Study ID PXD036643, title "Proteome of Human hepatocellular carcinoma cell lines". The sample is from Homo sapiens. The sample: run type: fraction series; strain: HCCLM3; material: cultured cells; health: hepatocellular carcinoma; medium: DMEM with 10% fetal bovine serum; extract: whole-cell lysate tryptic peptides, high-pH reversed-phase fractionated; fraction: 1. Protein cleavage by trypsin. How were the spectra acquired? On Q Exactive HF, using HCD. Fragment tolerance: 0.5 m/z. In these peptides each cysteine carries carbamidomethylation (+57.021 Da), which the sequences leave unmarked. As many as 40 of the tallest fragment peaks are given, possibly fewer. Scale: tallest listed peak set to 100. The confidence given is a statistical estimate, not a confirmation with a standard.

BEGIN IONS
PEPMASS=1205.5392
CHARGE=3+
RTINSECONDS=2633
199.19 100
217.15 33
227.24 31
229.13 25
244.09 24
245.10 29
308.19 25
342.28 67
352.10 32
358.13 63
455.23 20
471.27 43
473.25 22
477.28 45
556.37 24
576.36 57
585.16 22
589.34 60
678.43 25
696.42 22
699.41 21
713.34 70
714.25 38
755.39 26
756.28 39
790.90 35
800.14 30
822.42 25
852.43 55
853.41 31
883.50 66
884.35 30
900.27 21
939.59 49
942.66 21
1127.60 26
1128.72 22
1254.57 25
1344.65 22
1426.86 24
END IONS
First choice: ILDELDKDDSTHESLSQESESEEDGIHVDSQK
Conf.: 0.90
PTMs: none | Calculated mass: 3613.6027 Da | Bond coverage: 14 of 31 | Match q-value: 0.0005 | Protein match: RNA polymerase II-associated protein 3 (RPAP3, Q9H6T3) | Location: 101-132 | Organism: Homo sapiens | Order not fixed by the main ion series: L5-D6, K7-D8, D9-T11, H12-E13, L15-S16, Q17-E22, E23-D24, G25-I26, D29-K32
Interpreted peaks: 199.19 a2 | 227.24 b2 | 342.28 b3 | 471.27 b4 | 477.28 y4 | 556.37 a5 | 576.36 y5 | 696.42 y6-17 | 699.41 b6 | 713.34 y6 | 714.25 y6 iso1 | 756.28 b13^2 | 790.90 y21^3 | 800.14 b14^2 | 883.50 y8 | 884.35 y8 iso1 | 900.27 b16^2 | 942.66 b8 | 1127.60 y10 | 1128.72 y10 iso1